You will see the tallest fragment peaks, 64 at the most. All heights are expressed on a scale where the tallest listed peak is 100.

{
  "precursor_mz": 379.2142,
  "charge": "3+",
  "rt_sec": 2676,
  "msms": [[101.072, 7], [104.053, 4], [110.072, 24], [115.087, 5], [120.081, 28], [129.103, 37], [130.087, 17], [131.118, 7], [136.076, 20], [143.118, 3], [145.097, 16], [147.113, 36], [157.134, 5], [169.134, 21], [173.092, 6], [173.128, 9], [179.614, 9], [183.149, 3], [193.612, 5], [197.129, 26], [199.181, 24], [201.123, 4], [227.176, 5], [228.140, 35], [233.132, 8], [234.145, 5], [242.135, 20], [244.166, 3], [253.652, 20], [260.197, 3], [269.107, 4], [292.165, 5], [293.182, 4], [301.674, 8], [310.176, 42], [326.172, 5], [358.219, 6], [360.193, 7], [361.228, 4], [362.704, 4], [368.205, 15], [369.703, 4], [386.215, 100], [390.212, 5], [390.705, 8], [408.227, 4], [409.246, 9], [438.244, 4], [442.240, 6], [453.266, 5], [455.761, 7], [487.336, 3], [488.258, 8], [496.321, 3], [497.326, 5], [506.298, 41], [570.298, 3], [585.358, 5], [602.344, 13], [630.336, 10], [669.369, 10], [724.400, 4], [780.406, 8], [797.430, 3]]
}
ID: ARASPFPVYK, 0.99
Formula: C54H82N14O13
Theoretical neutral mass: 1134.6186 Da
Mass error: +1.9 ppm
Share of listed intensity explained: 61%
Protein match: Contactin-1 (Cntn1, P12960)
Position in protein: 67-76
Taxon: Mus musculus
Order taken from the database: A1-S4
Annotation: 147.11 [y1], 310.18 [y2], 409.25 [y3], 506.30 [y4], 253.65 [y4++], 386.22 [b4], 193.61 [b4++], 242.14 [b5++], 630.34 [b6], 129.10 [y1-H2O], 130.09 [y1-NH3], 292.17 [y2-H2O], 368.21 [b4-H2O], 233.13 [b5-H2O++], 358.22 [a4], 602.34 [a6], 169.13 [internal-PV-CO], 197.13 [internal-PV], 360.19 [internal-PVY], 120.08 [F immonium], 136.08 [Y immonium]

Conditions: The sample was sourced from Mus musculus. The sample: strain: C57BL/10J; extract: SDS lysate, MED FASP LysC and trypsin digest. Digestion was done with trypsin. The measurements used Q Exactive HF as the mass spectrometer and HCD for fragmentation.